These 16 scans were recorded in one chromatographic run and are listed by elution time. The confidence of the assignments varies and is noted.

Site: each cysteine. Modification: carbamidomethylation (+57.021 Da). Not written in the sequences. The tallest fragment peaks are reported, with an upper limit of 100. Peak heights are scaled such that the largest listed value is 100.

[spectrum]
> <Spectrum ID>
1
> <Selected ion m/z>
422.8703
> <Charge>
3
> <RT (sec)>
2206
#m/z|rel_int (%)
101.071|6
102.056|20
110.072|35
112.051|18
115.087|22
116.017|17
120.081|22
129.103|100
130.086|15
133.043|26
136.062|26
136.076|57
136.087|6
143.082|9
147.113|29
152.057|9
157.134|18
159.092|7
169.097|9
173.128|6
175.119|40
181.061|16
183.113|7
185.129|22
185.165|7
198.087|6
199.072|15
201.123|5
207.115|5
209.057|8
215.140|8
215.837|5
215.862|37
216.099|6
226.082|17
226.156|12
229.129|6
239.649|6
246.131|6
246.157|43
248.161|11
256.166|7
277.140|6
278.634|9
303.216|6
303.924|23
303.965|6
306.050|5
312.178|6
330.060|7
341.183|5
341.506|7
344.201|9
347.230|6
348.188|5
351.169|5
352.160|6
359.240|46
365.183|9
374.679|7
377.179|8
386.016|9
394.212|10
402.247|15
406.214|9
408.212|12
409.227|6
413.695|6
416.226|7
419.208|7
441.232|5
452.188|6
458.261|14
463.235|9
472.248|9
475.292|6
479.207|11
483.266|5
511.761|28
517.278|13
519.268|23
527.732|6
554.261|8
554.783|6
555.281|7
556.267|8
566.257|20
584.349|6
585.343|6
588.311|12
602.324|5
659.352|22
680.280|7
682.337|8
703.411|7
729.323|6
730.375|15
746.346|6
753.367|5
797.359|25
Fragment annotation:
  175.119 y1
  246.157 y2
  359.240 y3
  519.268 y4
  682.337 y5
  797.359 y6
  463.235 y7²⁺
  511.761 y8²⁺
  341.506 y8³⁺
  229.129 y2-NH3
  226.082 b2-H2O
  566.257 b5-H2O
  729.323 b6-H2O
  102.056 a1
  216.099 a2
  341.183 internal PKD
  133.043 immonium C(cam)
  136.076 immonium Y
Possible identities:
- ENPKDYCIAR picked at isotope +1	0.99

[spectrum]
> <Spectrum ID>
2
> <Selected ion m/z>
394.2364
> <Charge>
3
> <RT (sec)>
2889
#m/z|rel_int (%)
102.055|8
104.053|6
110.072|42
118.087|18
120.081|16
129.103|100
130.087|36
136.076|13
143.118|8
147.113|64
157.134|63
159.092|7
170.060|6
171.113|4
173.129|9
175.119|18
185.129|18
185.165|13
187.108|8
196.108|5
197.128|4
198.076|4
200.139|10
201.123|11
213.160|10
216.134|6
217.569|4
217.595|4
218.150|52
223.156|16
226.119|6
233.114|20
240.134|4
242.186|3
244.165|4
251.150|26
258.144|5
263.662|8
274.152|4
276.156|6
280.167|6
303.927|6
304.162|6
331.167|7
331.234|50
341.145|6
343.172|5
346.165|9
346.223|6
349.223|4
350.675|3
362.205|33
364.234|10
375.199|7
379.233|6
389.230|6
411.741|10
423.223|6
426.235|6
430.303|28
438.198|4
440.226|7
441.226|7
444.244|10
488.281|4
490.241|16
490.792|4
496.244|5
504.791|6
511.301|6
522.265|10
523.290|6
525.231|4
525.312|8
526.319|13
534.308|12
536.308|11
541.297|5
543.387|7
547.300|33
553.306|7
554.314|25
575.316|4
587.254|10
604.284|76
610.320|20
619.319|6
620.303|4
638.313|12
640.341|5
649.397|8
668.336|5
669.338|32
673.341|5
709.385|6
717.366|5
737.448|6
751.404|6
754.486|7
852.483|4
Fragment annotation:
  147.113 y1
  218.150 y2
  331.234 y3
  430.303 y4
  543.387 y5
  737.448 y7
  852.483 y8
  490.792 y9²⁺
  534.308 y10²⁺
  201.123 b2
  444.244 b4
  541.297 b5
  638.313 b6
  751.404 b7
  129.103 y1-H2O
  130.087 y1-NH3
  200.139 y2-H2O
  426.235 b4-H2O
  523.290 b5-H2O
  620.303 b6-H2O
  173.129 a2
  610.320 a6
  438.198 internal KDPN[Ammonia-loss]
Possible identities:
- LSKDPN[Ammonia-loss]IVIAK	0.90

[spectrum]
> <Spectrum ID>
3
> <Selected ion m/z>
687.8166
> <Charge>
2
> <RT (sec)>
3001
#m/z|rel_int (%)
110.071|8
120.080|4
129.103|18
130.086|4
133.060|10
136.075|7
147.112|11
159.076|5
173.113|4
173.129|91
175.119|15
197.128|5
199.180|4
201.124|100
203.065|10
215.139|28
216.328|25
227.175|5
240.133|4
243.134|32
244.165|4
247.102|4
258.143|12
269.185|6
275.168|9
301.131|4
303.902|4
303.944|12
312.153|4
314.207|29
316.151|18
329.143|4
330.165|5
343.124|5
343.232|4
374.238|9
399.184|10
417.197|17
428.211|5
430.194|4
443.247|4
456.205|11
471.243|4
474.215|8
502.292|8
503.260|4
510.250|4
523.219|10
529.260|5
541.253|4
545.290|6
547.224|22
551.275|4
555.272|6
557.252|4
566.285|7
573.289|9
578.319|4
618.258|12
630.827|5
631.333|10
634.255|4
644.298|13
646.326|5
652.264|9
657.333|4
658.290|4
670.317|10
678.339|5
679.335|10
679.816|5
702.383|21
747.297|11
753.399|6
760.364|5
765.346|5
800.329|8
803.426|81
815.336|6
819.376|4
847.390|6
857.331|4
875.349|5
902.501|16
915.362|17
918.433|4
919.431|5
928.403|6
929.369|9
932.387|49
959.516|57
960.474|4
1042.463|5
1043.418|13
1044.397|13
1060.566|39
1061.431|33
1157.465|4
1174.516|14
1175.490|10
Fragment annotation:
  133.060 y1
  247.102 y2
  547.224 y4
  618.258 y5
  747.297 y6
  875.349 y7
  932.387 y8
  1061.431 y9
  1174.516 y10
  644.298 y11²⁺
  201.124 b2
  314.207 b3
  443.247 b4
  915.362 y8-NH3
  1043.418 y9-H2O
  1044.397 y9-NH3
  1157.465 y10-NH3
  173.129 a2
  329.143 internal QEA
  428.211 internal LEGQ
  110.071 immonium H
  136.075 immonium Y
Possible identities:
- SLLEGQEAHYNN	0.99

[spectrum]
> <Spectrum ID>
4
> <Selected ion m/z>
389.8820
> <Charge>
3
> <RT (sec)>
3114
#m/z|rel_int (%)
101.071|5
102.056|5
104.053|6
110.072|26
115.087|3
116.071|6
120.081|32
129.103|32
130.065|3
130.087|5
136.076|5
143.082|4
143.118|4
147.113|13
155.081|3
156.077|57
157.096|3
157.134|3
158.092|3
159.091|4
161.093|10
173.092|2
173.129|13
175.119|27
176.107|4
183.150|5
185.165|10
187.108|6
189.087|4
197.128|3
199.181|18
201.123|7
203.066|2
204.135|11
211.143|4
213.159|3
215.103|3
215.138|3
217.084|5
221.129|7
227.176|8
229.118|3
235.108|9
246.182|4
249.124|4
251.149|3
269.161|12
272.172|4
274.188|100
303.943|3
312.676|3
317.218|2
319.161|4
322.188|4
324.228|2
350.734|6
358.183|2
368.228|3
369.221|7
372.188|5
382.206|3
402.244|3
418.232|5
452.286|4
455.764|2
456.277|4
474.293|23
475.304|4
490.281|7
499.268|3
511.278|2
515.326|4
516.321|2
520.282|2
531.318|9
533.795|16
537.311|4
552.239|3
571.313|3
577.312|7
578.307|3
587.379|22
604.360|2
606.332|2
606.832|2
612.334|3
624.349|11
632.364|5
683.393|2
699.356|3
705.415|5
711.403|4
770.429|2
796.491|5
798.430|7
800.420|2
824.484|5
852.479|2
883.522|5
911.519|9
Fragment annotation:
  156.077 y1
  269.161 y2
  368.228 y3
  499.268 y4
  490.281 y8²⁺
  533.795 y9²⁺
  189.087 b2
  800.420 b7
  251.149 y2-H2O
  161.093 a2
  104.053 immonium M
  110.072 immonium H
Possible identities:
- TSNRPLMVIH	0.99

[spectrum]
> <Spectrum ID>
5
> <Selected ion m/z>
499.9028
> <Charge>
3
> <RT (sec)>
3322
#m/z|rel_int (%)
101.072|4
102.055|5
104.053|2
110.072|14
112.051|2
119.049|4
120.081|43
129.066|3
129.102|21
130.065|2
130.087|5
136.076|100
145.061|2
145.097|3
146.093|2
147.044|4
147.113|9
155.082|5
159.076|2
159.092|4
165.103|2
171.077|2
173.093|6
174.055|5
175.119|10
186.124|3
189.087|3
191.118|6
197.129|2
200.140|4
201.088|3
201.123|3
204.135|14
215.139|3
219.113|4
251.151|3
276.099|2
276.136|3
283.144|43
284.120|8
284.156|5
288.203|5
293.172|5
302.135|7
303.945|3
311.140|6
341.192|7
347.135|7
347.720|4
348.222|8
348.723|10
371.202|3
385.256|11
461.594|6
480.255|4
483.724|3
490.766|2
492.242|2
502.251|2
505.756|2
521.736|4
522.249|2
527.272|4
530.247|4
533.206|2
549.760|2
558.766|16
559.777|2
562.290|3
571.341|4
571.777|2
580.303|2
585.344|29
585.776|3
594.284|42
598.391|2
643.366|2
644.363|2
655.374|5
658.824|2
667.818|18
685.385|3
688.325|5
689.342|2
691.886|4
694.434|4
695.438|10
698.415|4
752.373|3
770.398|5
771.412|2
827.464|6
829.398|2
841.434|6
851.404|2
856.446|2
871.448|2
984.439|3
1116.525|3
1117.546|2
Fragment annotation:
  147.113 y1
  204.135 y2
  341.192 y3
  527.272 y4
  655.374 y5
  770.398 y6
  841.434 y7
  1116.525 y9
  558.766 y9²⁺
  594.284 y10²⁺
  667.818 y11²⁺
  311.140 b2
  129.102 y1-H2O
  130.087 y1-NH3
  186.124 y2-H2O
  521.736 y8-NH3²⁺
  549.760 y9-H2O²⁺
  585.776 y10-NH3²⁺
  283.144 a2
  101.072 internal AG-CO
  129.066 internal AG
  191.118 internal FA-CO
  219.113 internal FA
  276.099 internal GW[Dioxidation]
  276.136 internal FAG
  347.135 internal AGW[Dioxidation]
  110.072 immonium H
  120.081 immonium F
  136.076 immonium Y
  159.092 immonium W
Possible identities:
- YFAGW[Dioxidation]ADKWHGK	0.90

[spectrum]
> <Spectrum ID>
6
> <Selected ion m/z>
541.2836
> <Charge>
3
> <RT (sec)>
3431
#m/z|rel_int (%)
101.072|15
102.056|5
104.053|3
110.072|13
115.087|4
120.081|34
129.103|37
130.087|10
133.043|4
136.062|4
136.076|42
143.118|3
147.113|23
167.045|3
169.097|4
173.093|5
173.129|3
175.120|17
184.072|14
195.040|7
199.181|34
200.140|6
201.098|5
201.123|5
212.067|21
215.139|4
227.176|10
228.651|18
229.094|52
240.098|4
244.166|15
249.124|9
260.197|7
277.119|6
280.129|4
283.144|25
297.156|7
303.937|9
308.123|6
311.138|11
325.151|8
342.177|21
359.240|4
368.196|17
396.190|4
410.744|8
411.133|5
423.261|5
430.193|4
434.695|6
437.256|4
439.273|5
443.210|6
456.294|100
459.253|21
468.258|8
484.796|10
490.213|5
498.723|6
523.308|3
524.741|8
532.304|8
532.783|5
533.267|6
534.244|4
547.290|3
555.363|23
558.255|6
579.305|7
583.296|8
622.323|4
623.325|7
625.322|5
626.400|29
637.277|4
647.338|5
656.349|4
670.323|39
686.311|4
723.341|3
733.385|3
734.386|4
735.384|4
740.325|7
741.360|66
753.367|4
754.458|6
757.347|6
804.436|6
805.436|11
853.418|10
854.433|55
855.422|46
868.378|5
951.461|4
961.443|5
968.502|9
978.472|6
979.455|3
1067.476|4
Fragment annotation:
  175.120 y1
  359.240 y3
  456.294 y4
  228.651 y4²⁺
  555.363 y5
  626.400 y6
  754.458 y7
  656.349 y12²⁺
  311.138 b2
  740.325 b6
  868.378 b7
  434.695 b7²⁺
  498.723 b8²⁺
  1067.476 b9
  534.244 b9²⁺
  439.273 y4-NH3
  583.296 y11-H2O²⁺
  490.213 b8-NH3²⁺
  283.144 a2
  430.193 internal KN[Deamidated]GE
  101.072 immonium Q
  102.056 immonium E
  120.081 immonium F
  136.076 immonium Y
Possible identities:
- YFKN[Deamidated]GEQQAVPALR	0.95

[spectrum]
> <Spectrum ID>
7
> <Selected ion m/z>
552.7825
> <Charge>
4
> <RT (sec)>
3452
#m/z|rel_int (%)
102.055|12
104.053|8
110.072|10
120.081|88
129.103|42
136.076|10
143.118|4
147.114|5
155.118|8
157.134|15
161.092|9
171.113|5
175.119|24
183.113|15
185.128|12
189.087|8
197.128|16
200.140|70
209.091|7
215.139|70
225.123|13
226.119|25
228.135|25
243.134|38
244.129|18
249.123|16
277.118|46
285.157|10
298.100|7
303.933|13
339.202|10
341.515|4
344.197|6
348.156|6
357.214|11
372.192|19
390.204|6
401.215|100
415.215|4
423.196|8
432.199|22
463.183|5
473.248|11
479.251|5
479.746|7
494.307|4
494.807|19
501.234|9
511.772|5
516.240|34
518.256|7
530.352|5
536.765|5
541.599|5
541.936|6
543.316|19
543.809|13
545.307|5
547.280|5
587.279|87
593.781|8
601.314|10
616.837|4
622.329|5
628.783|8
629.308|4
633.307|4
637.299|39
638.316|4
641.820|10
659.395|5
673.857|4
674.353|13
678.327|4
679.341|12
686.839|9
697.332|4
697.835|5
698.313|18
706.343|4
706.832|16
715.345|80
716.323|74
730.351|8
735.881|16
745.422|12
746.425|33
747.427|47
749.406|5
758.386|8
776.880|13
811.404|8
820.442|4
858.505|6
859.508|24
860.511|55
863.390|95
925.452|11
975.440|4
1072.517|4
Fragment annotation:
  147.114 y1
  415.215 y3
  601.314 y5
  730.351 y6
  975.440 y8
  641.820 y11²⁺
  473.248 y17⁴⁺
  189.087 b2
  511.772 b10²⁺
  341.515 b10³⁺
  616.837 b12²⁺
  673.857 b13²⁺
  129.103 y1-H2O
  633.307 y11-NH3²⁺
  161.092 a2
  102.055 immonium E
  104.053 immonium M
  110.072 immonium H
  674.353 b13²⁺ isotope
Possible identities:
- TSEATKVHAPPINMESVHMK picked at isotope +1	0.70

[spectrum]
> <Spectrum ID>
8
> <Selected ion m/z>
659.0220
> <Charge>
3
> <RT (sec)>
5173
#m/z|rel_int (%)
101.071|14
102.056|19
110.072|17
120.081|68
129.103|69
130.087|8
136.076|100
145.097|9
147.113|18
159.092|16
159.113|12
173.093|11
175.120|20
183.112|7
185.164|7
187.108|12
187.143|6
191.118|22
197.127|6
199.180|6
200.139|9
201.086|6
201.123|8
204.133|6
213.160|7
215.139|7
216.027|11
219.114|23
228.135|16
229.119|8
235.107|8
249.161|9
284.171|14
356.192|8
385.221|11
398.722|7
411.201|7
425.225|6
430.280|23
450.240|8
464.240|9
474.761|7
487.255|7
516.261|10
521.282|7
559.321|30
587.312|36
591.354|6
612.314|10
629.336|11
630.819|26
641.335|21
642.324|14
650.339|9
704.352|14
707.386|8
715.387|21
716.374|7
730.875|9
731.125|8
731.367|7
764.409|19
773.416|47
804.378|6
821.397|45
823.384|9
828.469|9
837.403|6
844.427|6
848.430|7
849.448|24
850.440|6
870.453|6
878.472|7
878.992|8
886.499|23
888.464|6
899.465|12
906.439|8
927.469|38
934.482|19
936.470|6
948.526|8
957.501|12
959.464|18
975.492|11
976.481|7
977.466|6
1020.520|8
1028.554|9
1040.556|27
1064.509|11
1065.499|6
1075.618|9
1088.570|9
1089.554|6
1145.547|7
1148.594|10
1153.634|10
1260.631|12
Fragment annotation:
  147.113 y1
  284.171 y2
  385.221 y3
  516.261 y4
  821.397 y7
  411.201 y7²⁺
  934.482 y8
  707.386 b7
  764.409 b8
  927.469 b9
  464.240 b9²⁺
  1040.556 b10
  1153.634 b11
  129.103 y1-H2O
  130.087 y1-NH3
  804.378 y7-NH3
  844.427 y15-NH3²⁺
  650.339 b12-NH3²⁺
  101.071 immonium Q
  110.072 immonium H
  136.076 immonium Y
Possible identities:
- GLVHTQAGYLLYAAMTHK picked at isotope +1	0.90

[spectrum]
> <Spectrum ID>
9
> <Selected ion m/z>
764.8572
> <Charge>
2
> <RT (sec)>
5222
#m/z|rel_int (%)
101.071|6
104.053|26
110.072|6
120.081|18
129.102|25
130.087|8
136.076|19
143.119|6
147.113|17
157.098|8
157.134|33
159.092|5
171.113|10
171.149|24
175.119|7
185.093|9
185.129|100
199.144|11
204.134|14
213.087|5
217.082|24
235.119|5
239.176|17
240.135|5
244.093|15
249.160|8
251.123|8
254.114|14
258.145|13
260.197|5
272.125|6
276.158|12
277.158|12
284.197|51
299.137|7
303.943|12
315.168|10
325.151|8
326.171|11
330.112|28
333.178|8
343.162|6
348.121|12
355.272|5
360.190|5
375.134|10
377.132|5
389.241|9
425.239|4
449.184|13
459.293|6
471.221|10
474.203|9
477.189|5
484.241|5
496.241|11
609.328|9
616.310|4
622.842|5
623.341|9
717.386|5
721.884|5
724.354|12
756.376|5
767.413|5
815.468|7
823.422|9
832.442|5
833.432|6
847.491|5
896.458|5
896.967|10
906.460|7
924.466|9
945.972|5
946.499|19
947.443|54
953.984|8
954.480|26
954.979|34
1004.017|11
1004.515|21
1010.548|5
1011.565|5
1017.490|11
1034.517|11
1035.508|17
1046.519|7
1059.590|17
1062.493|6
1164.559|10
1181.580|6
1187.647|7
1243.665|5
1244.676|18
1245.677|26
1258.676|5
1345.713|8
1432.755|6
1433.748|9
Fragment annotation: no ion series assigned
Possible identities: unassigned

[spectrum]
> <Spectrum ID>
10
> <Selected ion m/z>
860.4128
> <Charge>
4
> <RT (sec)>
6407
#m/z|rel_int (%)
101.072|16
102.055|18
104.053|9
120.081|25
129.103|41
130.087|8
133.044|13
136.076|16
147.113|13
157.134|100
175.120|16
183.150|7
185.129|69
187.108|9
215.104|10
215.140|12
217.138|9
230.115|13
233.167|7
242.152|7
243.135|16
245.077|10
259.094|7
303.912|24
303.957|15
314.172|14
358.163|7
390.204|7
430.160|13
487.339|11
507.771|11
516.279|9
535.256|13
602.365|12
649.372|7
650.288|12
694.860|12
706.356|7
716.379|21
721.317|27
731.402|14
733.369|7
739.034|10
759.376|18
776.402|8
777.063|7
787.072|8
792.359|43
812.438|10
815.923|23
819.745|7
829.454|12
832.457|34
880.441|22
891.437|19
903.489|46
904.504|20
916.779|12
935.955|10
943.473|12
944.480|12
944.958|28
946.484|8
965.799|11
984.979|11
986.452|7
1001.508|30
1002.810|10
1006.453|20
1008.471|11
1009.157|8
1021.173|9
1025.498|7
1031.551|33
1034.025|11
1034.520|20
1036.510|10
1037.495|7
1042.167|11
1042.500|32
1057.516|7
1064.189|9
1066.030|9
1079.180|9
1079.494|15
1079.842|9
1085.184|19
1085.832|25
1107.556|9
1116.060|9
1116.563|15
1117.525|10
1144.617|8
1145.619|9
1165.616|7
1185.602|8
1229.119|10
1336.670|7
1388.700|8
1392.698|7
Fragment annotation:
  175.120 y1
  487.339 y4
  602.365 y5
  731.402 y6
  832.457 y7
  903.489 y8
  1031.551 y9
  516.279 y9²⁺
  1144.617 y10
  1388.700 y12
  694.860 y12²⁺
  759.376 y13²⁺
  815.923 y14²⁺
  880.441 y15²⁺
  944.958 y16²⁺
  1001.508 y17²⁺
  1116.060 y19²⁺
  787.072 y20³⁺
  916.779 y23³⁺
  965.799 y24³⁺
  1008.471 y25³⁺
  1042.167 y26³⁺
  1085.184 y27³⁺
  185.129 b2
  314.172 b3
  507.771 y9-NH3²⁺
  935.955 y16-H2O²⁺
  1107.556 y19-NH3²⁺
  157.134 a2
  215.140 internal LE-CO
  230.115 internal TQ
  242.152 internal QL
  243.135 internal LE
  245.077 internal ED
  259.094 internal EE
  358.163 internal LED
  101.072 immonium Q
  102.055 immonium E
  104.053 immonium M
  1042.500 y26³⁺ isotope
  1116.563 y19²⁺ isotope
  1145.619 y10 isotope
Possible identities:
- ALETQM[Oxidation]EEMKTQLEELEDELQATEDAKLR picked at isotope +1	0.65
- ALETQM[Oxidation]EEMKTQ[Deamidated]LEELEDELQATEDAKLR	0.10
- ALETQMEEM[Oxidation]KTQ[Deamidated]LEELEDELQATEDAKLR	0.05
- ALETQ[Deamidated]M[Oxidation]EEMKTQLEELEDELQATEDAKLR	0.05

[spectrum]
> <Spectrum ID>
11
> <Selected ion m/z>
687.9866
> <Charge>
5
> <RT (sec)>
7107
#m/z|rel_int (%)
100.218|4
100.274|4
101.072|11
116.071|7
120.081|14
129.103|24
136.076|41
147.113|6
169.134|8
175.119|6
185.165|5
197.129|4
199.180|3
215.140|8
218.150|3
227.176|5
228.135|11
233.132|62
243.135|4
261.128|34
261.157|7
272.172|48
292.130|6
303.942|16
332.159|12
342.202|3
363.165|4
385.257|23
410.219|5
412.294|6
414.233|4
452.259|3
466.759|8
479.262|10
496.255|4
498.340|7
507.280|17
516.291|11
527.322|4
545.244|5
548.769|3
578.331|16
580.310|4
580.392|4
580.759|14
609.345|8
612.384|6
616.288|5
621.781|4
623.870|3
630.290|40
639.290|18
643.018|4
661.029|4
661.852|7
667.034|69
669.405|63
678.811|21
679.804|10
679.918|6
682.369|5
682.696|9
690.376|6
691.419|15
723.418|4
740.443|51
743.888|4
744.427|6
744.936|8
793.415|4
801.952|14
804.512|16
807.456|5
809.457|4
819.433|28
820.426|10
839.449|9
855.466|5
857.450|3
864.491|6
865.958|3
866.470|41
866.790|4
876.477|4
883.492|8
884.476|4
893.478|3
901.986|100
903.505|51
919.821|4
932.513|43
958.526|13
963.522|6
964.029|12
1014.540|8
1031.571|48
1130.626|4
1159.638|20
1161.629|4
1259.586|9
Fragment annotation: no ion series assigned
Possible identities: not identified

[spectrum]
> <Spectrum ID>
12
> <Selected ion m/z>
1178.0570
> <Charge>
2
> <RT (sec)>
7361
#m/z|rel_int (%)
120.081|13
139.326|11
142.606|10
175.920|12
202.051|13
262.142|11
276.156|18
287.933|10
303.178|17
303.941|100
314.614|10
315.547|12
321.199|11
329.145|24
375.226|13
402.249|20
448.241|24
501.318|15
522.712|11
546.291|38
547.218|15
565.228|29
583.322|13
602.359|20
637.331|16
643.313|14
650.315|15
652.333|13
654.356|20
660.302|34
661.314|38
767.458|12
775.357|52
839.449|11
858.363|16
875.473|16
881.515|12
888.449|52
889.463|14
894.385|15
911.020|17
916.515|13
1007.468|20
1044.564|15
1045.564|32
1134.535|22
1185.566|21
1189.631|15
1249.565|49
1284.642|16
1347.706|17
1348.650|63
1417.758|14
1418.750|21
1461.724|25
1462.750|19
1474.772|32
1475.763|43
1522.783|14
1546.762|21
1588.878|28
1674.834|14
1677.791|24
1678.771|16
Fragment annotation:
  276.156 y2
  375.226 y3
  546.291 y5
  661.314 y6
  775.357 y7
  888.449 y8
  1134.535 y10
  1249.565 y11
  1348.650 y12
  1461.724 y13
  1677.791 y15
  565.228 b5
  894.385 b8
  1007.468 b9
  643.313 y6-H2O
  1284.642 y12-CH4SO
  329.145 b4-H2O
  547.218 b5-H2O
  660.302 b6-H2O
Possible identities:
- SGTTW[Dioxidation]LSEIVDM[Oxidation]VLNDGNVEK	0.90

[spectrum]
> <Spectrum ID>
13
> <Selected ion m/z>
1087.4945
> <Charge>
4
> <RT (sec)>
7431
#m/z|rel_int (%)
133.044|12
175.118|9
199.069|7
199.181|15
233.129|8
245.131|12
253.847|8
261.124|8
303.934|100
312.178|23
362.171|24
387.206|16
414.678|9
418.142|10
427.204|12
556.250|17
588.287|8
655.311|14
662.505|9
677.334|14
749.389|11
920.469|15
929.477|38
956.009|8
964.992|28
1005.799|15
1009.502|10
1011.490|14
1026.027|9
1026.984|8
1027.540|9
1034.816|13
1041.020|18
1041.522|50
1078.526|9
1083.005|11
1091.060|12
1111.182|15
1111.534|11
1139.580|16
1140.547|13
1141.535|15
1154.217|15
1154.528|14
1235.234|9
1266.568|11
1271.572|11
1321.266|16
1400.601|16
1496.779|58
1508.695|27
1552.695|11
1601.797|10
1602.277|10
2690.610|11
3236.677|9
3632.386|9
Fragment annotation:
  175.118 y1
  312.178 y2
  427.204 y3
  556.250 y4
  655.311 y5
  1011.490 y8
  1140.547 y9
  1271.572 y10
  1400.601 y11
  1141.535 y19²⁺
  1508.695 y25²⁺
  1111.182 y28³⁺
  1235.234 y31³⁺
  387.206 b3
  199.181 a2
  1083.005 p-H2O⁴⁺
  418.142 internal CEQ
  133.044 immonium C(cam)
Possible identities:
- LLCEQNEEEVSPQ[Deamidated]LFTFHEAVSQMVEMEEQVVEDHR	0.30
- LLCEQNEEEVSPQLFTFHEAVSQ[Deamidated]MVEMEEQVVEDHR	0.30
- LLCEQN[Deamidated]EEEVSPQLFTFHEAVSQMVEMEEQVVEDHR	0.15
The peaks do not settle the modification site.

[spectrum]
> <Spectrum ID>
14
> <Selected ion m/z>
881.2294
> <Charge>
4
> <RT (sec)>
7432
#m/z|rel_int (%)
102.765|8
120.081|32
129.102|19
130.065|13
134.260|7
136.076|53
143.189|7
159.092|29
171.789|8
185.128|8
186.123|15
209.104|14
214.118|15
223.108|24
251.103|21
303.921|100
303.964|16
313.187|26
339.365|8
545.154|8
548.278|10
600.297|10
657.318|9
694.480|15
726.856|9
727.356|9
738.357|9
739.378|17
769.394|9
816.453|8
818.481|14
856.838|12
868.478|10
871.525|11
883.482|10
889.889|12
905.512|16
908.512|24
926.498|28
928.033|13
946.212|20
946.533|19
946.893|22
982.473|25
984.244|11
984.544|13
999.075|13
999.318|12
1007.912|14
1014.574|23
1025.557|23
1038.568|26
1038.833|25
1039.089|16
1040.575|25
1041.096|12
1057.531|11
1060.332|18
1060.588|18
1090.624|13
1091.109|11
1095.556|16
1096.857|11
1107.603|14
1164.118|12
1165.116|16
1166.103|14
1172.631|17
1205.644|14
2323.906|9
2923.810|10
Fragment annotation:
  818.481 y7
  905.512 y8
  1014.574 y19²⁺
  1164.118 y22²⁺
  209.104 b2
  739.378 b8
  982.473 b10
  1095.556 b11
  548.278 b11²⁺
  129.102 y1-H2O
  1041.096 y20-H2O²⁺
  120.081 immonium F
  159.092 immonium W
Possible identities:
- AHTASTGLWGLVNNAGLNIVVADVELSPVATFRK picked at isotope +1	0.45
- AHTASTGLWGLVNN[Deamidated]AGLNIVVADVELSPVATFRK	0.10
The 1 Da shift has two readings: isotope or deamidation.

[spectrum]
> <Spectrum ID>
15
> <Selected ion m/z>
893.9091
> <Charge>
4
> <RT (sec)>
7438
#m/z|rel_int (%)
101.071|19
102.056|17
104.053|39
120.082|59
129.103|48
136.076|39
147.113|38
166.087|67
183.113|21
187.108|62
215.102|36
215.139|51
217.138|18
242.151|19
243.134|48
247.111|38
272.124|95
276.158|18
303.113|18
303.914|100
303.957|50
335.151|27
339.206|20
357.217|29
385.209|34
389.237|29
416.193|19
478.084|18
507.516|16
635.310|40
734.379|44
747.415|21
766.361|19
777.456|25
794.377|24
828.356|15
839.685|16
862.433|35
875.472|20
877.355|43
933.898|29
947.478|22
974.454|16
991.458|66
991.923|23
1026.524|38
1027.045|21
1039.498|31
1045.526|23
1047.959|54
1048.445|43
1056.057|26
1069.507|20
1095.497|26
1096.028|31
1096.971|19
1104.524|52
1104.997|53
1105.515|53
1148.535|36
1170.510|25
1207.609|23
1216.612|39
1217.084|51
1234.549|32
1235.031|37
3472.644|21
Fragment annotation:
  147.113 y1
  276.158 y2
  389.237 y3
  635.310 y5
  734.379 y6
  862.433 y7
  991.458 y8
  1148.535 y29³⁺
  243.134 b2
  1170.510 b10
  991.923 b17²⁺
  1048.445 b18²⁺
  1104.997 b19²⁺
  1235.031 b21²⁺
  129.103 y1-H2O
  974.454 y8-NH3
  102.056 a1
  215.139 a2
  101.071 immonium Q
  104.053 immonium M
  136.076 immonium Y
Possible identities:
- EIVPYNMAHN[Deamidated]AEHEACDLLMEIEQVDMLEK	0.15
- EIVPYN[Deamidated]MAHNAEHEACDLLMEIEQVDMLEK	0.15
The peaks do not settle the modification site.

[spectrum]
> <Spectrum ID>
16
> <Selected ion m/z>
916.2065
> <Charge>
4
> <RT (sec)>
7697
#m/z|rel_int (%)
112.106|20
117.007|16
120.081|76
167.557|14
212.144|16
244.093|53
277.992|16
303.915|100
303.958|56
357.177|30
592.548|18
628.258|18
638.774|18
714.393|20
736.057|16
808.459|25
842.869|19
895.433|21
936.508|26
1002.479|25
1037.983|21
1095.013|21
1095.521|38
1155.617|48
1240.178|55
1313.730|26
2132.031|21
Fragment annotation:
  714.393 y12²⁺
  895.433 y15²⁺
  1002.479 y17²⁺
  1037.983 y18²⁺
  1095.013 y19²⁺
  244.093 b2
  357.177 b3
  120.081 immonium F
  1095.521 y19²⁺ isotope
Possible identities:
- DQILAGAPEAFFVLNADVCSDFPLSAMLEAHRR picked at isotope +1	0.60

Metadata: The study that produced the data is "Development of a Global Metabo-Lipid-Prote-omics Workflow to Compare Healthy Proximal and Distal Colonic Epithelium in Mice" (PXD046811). The sample derives from Mus musculus. The sample: genotype: wild type; health: healthy. Proteolytic enzyme: trypsin. Fragment spectra were generated by HCD and measured on Q Exactive HF-X.